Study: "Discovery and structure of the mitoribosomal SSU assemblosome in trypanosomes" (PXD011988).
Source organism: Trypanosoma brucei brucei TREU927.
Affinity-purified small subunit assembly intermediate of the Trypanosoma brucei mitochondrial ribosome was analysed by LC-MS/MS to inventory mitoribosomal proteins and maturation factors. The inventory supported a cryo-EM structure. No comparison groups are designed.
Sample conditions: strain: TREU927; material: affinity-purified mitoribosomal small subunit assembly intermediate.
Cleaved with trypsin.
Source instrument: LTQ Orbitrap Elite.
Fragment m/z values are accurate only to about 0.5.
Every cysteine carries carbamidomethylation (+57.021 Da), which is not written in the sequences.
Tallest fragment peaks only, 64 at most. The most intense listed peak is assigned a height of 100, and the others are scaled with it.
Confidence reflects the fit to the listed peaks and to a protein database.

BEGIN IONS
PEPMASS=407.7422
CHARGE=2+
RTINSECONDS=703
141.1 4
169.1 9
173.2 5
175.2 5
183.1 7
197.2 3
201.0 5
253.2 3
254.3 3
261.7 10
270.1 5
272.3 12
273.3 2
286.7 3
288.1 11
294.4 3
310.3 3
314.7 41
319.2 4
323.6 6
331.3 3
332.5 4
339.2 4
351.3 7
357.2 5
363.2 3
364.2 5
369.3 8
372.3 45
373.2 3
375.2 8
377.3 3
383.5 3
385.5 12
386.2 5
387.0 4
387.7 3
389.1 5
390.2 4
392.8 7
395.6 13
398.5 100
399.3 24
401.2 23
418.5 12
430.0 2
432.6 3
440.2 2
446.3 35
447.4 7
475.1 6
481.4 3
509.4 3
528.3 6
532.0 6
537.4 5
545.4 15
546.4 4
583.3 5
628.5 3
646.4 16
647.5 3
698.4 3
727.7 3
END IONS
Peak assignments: y1 (175.2), y2 (288.1), y3 (375.2), y4 (446.3), y5 (545.4), y6 (646.4), y7++ (372.3), b2 (169.1), b3 (270.1), b4 (369.3), b5 (440.2), y6-H2O++ (314.7), a2 (141.1), p-H2O++ (398.5), y4 isotope (447.4), y5 isotope (546.4), y6 isotope (647.5)
Peptide: APTVASLR (secure, 99%)
Chemical formula: C35H63N11O11 | Mass error: -1.2 ppm | Intensity explained: 55% | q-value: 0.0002 | Protein: Uncharacterized protein (Tb06.4M18.830, Q584R8) | Precursor neutral mass: 813.470 Da | Residues whose order the peaks leave open: none